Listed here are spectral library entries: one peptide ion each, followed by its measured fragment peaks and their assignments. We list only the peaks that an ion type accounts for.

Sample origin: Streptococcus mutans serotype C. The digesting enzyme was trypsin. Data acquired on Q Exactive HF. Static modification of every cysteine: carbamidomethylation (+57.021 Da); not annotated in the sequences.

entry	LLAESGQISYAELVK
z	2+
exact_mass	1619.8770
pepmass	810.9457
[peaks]
136.076 307 "imm Y"
147.112 96 "y1"
199.180 1000 "a2"
201.087 260 "internal-AE"
227.175 735 "b2"
273.119 92 "internal-SGQ"
288.120 108 "internal-AES"
559.343 149 "y5"
722.406 128 "y6"
922.517 405 "y8"
1107.591 267 "y10"
1194.621 420 "y11"
1323.678 108 "y12"
1394.690 409 "y13"
How sure: confident

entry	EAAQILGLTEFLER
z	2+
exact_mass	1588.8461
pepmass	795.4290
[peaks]
120.081 185 "imm F"
173.092 119 "a2"
175.119 263 "y1"
183.076 48 "b2-H2O"
187.144 32 "internal-LT-CO"
197.129 40 "internal-LT-H2O"
200.102 264 "internal-AQ"
201.086 206 "b2"
214.155 50 "internal-QI-CO"
215.139 35 "internal-LT"
242.152 63 "internal-QI"
243.134 32 "internal-LE"
254.114 104 "b3-H2O"
271.140 142 "internal-AAQ"
304.161 33 "y2"
313.187 39 "internal-AQI"
382.173 170 "b4-H2O"
400.182 148 "b4"
513.267 46 "b5"
564.312 97 "y4"
693.351 32 "y5"
907.491 158 "y7"
964.510 1000 "y8"
1077.592 815 "y9"
1190.678 321 "y10"
How sure: confident